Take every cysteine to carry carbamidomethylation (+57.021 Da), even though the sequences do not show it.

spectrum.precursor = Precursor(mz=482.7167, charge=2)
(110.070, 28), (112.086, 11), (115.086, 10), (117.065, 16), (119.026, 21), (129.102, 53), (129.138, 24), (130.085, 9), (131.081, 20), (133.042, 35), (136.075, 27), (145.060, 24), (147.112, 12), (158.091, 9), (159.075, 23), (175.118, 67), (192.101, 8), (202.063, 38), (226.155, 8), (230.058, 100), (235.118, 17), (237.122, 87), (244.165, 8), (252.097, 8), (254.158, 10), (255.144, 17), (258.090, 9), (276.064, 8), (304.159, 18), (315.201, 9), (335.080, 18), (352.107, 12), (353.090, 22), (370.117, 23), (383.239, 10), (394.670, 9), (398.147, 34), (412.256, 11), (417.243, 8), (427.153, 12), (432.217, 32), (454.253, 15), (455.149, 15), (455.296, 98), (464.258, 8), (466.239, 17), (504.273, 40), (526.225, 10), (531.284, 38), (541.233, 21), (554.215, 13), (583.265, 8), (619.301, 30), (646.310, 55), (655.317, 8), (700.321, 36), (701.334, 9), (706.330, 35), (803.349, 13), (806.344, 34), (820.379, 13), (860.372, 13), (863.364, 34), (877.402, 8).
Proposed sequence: SGNSDSIER
How sure: very high, 99%
PTMs: none
Chemical formula: C36H61N13O18
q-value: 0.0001
From protein: Aprataxin (APTX, Q7Z2E3)
Location: 132-140
Precursor neutral mass: 963.419 Da
Peak assignments: 112.086 R-NH3 immonium, 117.065 a2, 145.060 b2, 158.091 y1-NH3, 175.118 y1, 304.159 y2, 417.243 y3, 504.273 y4, 619.301 y5, 706.330 y6, 803.349 y7-NH3, 820.379 y7, 860.372 y8-NH3, 877.402 y8

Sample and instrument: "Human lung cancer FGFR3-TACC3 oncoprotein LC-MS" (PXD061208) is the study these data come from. Source species: Homo sapiens. Sample conditions: strain: A549; material: cell lysate immunoprecipitate; extract: anti-FLAG immunoprecipitation. Digested with trypsin. Mass spectrometer Orbitrap Exploris 480, fragmentation HCD.